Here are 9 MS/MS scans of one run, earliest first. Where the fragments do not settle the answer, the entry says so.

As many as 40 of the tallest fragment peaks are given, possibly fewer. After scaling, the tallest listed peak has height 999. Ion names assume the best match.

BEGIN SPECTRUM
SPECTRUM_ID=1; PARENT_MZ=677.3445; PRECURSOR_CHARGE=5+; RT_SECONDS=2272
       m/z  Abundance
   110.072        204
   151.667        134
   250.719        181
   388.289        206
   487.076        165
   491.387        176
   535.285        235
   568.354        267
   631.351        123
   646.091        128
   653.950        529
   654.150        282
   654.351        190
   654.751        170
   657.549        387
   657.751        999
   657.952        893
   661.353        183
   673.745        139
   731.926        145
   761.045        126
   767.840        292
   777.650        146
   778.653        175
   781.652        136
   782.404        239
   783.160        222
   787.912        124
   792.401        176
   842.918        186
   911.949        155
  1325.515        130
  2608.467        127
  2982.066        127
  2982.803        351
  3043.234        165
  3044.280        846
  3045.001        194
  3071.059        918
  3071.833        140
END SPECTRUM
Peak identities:
535.285 y5
792.401 y11++
842.918 y12++ +T
568.354 b5-H3PO4++
731.926 b8-H3PO4++
657.549 precursor-H3PO4^5
673.745 precursor-NH3^5
110.072 imm(H)
657.751 precursor-H3PO4^5 iso1
657.952 precursor-H3PO4^5 iso2
Proposed peptide: [+304.2071]-TS[+79.9663]LDK[+304.2071]PTEHTK[+304.2071]EEENDSSVSR selected as M+1
Certainty: favoured, 65%
Alternative assignments: [+304.2071]-T[+79.9663]SLDK[+304.2071]PTEHTK[+304.2071]EEENDSSVSR selected as M+1 - outside chance, 15%
These differ only in where the modification sits.

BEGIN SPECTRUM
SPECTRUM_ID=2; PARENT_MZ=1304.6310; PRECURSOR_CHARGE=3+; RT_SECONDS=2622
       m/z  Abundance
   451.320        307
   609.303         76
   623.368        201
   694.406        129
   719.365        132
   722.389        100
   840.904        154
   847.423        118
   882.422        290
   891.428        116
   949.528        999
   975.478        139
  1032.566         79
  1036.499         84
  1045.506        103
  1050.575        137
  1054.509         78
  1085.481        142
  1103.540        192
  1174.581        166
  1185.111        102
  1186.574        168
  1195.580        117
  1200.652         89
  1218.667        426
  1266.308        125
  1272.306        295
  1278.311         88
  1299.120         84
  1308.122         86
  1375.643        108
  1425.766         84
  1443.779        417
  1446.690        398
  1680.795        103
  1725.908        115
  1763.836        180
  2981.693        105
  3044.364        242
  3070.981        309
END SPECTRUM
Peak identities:
451.320 y1 +K[+304.2071]
1680.795 y12
840.904 y12++
1050.575 b6
1443.779 b10
722.389 b10++
694.406 y3-NH3
1032.566 b6-H2O
1425.766 b10-H2O
Proposed peptide: [+304.2071]-IRDYTPQPPASQEDQAENSTEHTQGDYPK[+304.2071] selected as M+1
Certainty: uncertain, 40%
Alternative assignments: [+304.2071]-IRDYTPQPPASQEDQ[+0.9840]AENSTEHTQGDYPK[+304.2071] - outside chance, 10%; [+304.2071]-IRDYTPQPPASQ[+0.9840]EDQAENSTEHTQGDYPK[+304.2071] - outside chance, 10%
The extra dalton could be deamidation or an isotope peak.

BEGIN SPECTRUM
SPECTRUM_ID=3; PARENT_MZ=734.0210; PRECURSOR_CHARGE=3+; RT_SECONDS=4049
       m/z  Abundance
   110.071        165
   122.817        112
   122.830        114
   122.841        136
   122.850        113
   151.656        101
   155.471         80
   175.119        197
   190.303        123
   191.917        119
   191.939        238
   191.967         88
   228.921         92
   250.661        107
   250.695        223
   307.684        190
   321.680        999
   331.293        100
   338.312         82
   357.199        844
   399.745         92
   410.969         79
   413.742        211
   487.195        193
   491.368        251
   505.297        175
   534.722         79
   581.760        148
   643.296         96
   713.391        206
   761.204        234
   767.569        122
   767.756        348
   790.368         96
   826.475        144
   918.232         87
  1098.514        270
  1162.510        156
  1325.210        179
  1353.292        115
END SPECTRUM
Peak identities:
175.119 y1 +R
505.297 b2 +[+304.2071]-EA
321.680 b3++ +H
713.391 b4 +A
357.199 b4++
826.475 b5 +I
413.742 b5++
643.296 y5-H3PO4
790.368 y6-H3PO4
1162.510 y9-H3PO4
581.760 y9-H3PO4++
110.071 imm(H)
Proposed peptide: [+304.2071]-EAHAILPM[+15.9949]QFHS[+79.9663]FDR selected as M+1
Certainty: secure, 99%
Alternative assignments: none in contention

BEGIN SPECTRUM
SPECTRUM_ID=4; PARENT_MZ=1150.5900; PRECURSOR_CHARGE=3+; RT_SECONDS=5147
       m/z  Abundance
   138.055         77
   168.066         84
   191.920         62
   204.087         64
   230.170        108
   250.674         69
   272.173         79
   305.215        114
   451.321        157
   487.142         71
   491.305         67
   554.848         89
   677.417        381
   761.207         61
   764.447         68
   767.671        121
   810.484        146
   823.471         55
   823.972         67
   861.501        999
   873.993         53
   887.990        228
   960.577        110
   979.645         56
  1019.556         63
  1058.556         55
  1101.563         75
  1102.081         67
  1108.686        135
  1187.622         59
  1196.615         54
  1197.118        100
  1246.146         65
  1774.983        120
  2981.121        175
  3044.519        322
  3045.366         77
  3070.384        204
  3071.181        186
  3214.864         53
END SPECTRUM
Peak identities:
451.321 y1 +K[+304.2071]
677.417 y3 +PE
764.447 y4 +S
861.501 y5 +P
960.577 y6 +V
979.645 b3 +[+304.2071]-IK[+304.2071]E
1108.686 b4 +E
554.848 b4++
823.471 b9-H3PO4++
1774.983 b10-H3PO4
887.990 b10-H3PO4++
1196.615 b16-H3PO4++
1246.146 b17-H3PO4++
305.215 intact tag
823.972 b9-H3PO4++ iso1
1197.118 b16-H3PO4++ iso1
Proposed peptide: [+304.2071]-IK[+304.2071]EEPLS[+79.9663]EEEPC[+57.0215]TSTAVPSPEK[+304.2071]
Certainty: probable, 90%
Alternative assignments: none in contention

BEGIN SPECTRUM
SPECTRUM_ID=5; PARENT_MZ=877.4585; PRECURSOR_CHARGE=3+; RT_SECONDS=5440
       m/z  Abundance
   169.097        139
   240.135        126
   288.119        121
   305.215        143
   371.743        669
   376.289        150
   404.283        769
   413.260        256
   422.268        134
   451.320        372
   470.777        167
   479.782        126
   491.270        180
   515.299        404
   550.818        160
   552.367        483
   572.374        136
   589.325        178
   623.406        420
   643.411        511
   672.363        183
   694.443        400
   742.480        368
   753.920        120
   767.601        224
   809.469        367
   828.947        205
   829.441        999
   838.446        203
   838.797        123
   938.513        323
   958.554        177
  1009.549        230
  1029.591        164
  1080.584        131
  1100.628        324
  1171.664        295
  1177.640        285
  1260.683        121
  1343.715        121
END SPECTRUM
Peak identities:
451.320 y1 +K[+304.2071]
552.367 y2 +T
623.406 y3 +A
694.443 y4 +A
809.469 y5 +D
938.513 y6 +E
1009.549 y7 +A
1080.584 y8 +A
1177.640 y9 +P
589.325 y9++
404.283 b1 +[+304.2071]-V
572.374 b3 +PA
643.411 b4 +A
742.480 b5 +V
958.554 b7 +TD
1029.591 b8 +A
1100.628 b9 +A
1171.664 b10 +A
1260.683 y10-H3PO4
376.289 a1
169.097 internal-PA
240.135 internal-PAA
288.119 internal-TDA
305.215 intact tag
Proposed peptide: [+304.2071]-VPAAVTDAAATT[+79.9663]PAAEDAATK[+304.2071]
Certainty: probable, 90%
Alternative assignments: [+304.2071]-VPAAVTDAAAT[+79.9663]TPAAEDAATK[+304.2071] - outside chance, 10%
These differ only in where the modification sits.

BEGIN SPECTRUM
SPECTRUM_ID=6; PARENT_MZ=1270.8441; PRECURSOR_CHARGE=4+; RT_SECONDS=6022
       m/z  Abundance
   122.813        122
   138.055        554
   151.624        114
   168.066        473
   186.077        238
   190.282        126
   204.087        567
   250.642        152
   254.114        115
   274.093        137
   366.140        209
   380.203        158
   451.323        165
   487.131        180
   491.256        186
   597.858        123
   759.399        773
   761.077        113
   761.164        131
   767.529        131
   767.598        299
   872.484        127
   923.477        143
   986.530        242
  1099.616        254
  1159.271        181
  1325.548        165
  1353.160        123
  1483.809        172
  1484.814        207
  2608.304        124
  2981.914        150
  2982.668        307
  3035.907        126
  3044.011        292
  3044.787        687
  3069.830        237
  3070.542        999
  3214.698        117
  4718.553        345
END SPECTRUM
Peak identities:
759.399 y7
380.203 y7++
872.484 y8 +L
986.530 y9 +N
1099.616 y10 +L
1483.809 y14
597.858 b5++
923.477 b10++
1484.814 y14 iso1
Proposed peptide: [+304.2071]-RGEK[+304.2071]DETEYEYSGSEEEEEENDS[+79.9663]GEPSSILNLPGESTLR selected as M+1
Certainty: outside chance, 20%
Alternative assignments: [+304.2071]-RGEK[+304.2071]DETEYEYSGS[+79.9663]EEEEEENDSGEPSSILNLPGESTLR selected as M+1 - outside chance, 20%; [+304.2071]-RGEK[+304.2071]DETEYEYS[+79.9663]GSEEEEEENDSGEPSSILNLPGESTLR selected as M+1 - outside chance, 15%
These differ only in where the modification sits.

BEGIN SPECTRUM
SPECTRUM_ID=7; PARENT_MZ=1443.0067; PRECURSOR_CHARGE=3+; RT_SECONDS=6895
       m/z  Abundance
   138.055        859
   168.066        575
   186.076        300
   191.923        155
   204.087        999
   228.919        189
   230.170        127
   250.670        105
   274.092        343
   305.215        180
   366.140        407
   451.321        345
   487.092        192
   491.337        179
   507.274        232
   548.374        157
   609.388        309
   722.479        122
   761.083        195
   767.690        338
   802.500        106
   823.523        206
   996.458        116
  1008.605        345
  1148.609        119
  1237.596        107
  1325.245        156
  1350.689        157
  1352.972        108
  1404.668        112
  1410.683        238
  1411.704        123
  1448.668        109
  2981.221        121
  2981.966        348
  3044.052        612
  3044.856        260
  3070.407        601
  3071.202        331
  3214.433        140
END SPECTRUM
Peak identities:
451.321 y1 +K[+304.2071]
609.388 y3 +GT
722.479 y4 +L
823.523 y5 +T
1008.605 y7 +GQ
507.274 b2 +[+304.2071]-SD
1448.668 b10
996.458 b7-H3PO4
1237.596 b9-H3PO4
1350.689 b10-H3PO4
305.215 intact tag
Proposed peptide: [+304.2071]-SDSS[+79.9663]EGFLQLPHQDSQDSSSVGSNSLEDGQTLGTK[+304.2071] selected as M+1
Certainty: uncertain, 55%
Alternative assignments: [+304.2071]-SDS[+79.9663]SEGFLQLPHQDSQDSSSVGSNSLEDGQTLGTK[+304.2071] selected as M+1 - outside chance, 30%
These differ only in where the modification sits.

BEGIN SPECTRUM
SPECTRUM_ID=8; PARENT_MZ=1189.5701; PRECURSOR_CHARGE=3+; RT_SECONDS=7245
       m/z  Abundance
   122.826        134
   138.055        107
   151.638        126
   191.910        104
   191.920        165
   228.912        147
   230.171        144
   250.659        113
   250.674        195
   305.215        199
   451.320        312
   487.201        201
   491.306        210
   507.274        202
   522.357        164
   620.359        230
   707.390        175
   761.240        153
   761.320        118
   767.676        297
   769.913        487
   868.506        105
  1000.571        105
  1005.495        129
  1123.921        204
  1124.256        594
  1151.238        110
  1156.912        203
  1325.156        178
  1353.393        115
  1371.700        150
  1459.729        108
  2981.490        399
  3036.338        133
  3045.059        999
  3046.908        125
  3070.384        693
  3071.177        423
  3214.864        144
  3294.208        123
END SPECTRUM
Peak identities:
451.320 y1 +K[+304.2071]
522.357 y2 +A
868.506 y6
1371.700 y11
507.274 b2 +[+304.2071]-SD
620.359 b3 +I
707.390 b4 +S
1000.571 b7-H3PO4
1005.495 b15-H3PO4++
305.215 intact tag
Proposed peptide: [+304.2071]-SDISPLT[+79.9663]PRESS[+79.9663]PLYSPGFSDSTSAAK[+304.2071] selected as M+1
Certainty: uncertain, 45%
Alternative assignments: [+304.2071]-SDISPLT[+79.9663]PRESSPLYS[+79.9663]PGFSDSTSAAK[+304.2071] selected as M+1 - outside chance, 10%; [+304.2071]-SDISPLT[+79.9663]PRES[+79.9663]SPLYSPGFSDSTSAAK[+304.2071] selected as M+1 - outside chance, 10%; [+304.2071]-SDISPLTPRES[+79.9663]S[+79.9663]PLYSPGFSDSTSAAK[+304.2071] selected as M+1 - outside chance, 5%
These differ only in where the modification sits.

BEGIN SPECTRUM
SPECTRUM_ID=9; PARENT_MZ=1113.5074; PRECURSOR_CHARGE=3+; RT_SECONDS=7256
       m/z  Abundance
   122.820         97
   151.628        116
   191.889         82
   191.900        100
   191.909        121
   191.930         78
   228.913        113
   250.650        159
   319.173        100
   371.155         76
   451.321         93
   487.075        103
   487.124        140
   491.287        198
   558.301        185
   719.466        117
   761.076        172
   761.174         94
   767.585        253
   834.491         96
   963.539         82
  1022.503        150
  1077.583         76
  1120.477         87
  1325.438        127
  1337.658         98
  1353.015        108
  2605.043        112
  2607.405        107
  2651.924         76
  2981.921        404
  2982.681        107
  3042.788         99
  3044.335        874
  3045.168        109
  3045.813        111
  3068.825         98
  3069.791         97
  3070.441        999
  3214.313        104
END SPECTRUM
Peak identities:
319.173 y3 +GSR
558.301 y6 +PAA
1120.477 y11
719.466 b4
834.491 b5 +D
963.539 b6 +E
1077.583 b7 +N
1022.503 y11-H3PO4
Proposed peptide: [+304.2071]-TISIDENM[+15.9949]EPSPTGDFYPSPNS[+79.9663]PAAGSR selected as M+1
Certainty: favoured, 65%
Alternative assignments: [+304.2071]-TISIDENM[+15.9949]EPSPTGDFYPS[+79.9663]PNSPAAGSR selected as M+1 - outside chance, 25%
These differ only in where the modification sits.

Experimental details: In terms of species, the sample is from Mus musculus. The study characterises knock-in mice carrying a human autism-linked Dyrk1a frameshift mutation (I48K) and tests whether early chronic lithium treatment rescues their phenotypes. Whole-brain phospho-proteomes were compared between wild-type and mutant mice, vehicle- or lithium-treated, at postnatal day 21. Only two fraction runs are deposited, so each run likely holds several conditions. Recorded for this sample: material: whole brain; time: postnatal day 21; extract: phosphopeptide immunoaffinity enrichment. Enzymatic digestion was performed using trypsin. For these measurements the instrument was Orbitrap Fusion and fragmentation was done by HCD.